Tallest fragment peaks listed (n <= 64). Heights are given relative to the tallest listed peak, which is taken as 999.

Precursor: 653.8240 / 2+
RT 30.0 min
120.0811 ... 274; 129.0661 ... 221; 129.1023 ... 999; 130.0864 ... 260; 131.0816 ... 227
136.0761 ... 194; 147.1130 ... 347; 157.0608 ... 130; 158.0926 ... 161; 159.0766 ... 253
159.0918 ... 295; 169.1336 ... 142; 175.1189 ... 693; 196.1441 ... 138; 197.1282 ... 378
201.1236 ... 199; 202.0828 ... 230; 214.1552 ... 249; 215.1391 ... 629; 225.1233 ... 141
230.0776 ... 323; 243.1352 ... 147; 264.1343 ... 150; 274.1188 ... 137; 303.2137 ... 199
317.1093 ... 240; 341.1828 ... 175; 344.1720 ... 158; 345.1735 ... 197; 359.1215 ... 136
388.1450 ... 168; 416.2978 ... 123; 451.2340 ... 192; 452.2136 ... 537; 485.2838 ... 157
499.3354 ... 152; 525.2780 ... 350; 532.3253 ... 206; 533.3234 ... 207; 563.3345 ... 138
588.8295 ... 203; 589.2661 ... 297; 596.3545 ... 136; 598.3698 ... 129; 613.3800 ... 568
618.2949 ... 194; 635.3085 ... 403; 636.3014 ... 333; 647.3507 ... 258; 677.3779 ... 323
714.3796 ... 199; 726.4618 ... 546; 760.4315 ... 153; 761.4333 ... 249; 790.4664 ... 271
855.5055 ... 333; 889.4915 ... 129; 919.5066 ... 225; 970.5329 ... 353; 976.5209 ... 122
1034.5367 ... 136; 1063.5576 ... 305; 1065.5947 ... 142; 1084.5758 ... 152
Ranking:
#1 ASNDELNM(+15.99)LRK (0.99)
Mods: oxidation on M8
Molecular formula: C52H91N17O20S
Precursor mass error: -1.0 ppm
Explained intensity: 35%
Backbone bonds with an ion: 9 of 10
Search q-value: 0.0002
Species: Treponema denticola
Order not shown by the fragments: A1-S2
Labelled peaks:
y1-H2O	129.1023
y5-CH4SO	613.3800
y6-CH4SO	726.4618
y8-CH4SO	970.5329
y1	147.1130
y7-CH4SO	855.5055
y5	677.3779
y6	790.4664
y1-NH3	130.0864
b2	159.0766
a2	131.0816
y7	919.5066
y2	303.2137
b4	388.1450
y4-CH4SO	499.3354
y9-CH4SO	1084.5758
y4	563.3345
y8	1034.5367
y3	416.2978

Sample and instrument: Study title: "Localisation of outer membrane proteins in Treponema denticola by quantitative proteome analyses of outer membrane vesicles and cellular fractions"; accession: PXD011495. Source species: Treponema denticola ATCC 35405. Conditions of this sample: strain: ATCC 35405. enzyme=trypsin. Acquired on Q Exactive.